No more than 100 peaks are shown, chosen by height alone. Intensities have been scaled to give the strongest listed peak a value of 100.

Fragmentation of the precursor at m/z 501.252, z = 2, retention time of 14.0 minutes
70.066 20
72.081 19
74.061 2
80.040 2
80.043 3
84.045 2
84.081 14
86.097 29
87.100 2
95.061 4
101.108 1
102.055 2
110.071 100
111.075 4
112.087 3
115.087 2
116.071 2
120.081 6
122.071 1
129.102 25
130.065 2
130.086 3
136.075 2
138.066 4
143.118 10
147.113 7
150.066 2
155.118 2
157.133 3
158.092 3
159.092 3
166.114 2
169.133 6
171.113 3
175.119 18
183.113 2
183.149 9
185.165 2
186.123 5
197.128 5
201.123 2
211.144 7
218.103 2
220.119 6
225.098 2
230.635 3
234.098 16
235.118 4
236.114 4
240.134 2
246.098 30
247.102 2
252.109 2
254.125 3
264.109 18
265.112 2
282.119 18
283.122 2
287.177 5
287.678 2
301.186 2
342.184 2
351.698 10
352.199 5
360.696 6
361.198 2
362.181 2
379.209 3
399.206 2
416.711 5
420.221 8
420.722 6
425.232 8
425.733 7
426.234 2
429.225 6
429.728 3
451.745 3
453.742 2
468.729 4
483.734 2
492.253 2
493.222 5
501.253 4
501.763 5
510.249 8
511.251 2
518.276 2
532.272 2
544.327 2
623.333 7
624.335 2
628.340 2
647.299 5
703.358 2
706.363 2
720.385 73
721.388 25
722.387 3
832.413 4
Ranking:
1) GSHPIMGFR: 99%
PTMs: none
Chemical formula: C44H68N14O11S
Theoretical neutral mass: 1000.4913 Da
Intensity explained: 57%
Residues the ladder does not order: G1-S2, G7-F8
Annotated peaks: 70.066 (imm(P)), 86.097 (imm(L/I)), 87.100 (imm(L/I) isotope), 110.071 (imm(H)), 111.075 (imm(H) isotope), 112.087 (imm(R-NH3)), 120.081 (imm(F)), 158.092 (y1-NH3), 175.119 (y1), 183.149 (internal PI-CO), 211.144 (internal PI), 225.098 (internal SH), 235.118 (internal HP), 254.125 (a3), 264.109 (b3-H2O), 265.112 (b3-H2O isotope), 282.119 (b3), 283.122 (b3 isotope), 342.184 (internal PIM), 360.696 (y6++), 361.198 (y3-H2O), 362.181 (y3-NH3), 379.209 (y3), 399.206 (internal PIMG), 429.225 (y7++), 429.728 (y7++ isotope), 492.253 (b5), 493.222 (y4-NH3), 501.253 (precursor++), 510.249 (y4), 511.251 (y4 isotope), 623.333 (y5), 624.335 (y5 isotope), 703.358 (y6-NH3), 720.385 (y6), 721.388 (y6 isotope), 722.387 (y6 2nd isotope)

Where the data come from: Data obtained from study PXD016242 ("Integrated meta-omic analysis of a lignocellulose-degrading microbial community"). Conditions of this sample: organism: SEM1b microbial consortium (Ruminiclostridium thermocellum, Coprothermobacter proteolyticus, Methanothermobacter thermautotrophicus and others); material: cells from culture; medium: spruce cellulose medium; time: 13 h. Proteins were subjected to digestion with trypsin. Spectra were recorded on Q Exactive using HCD fragmentation.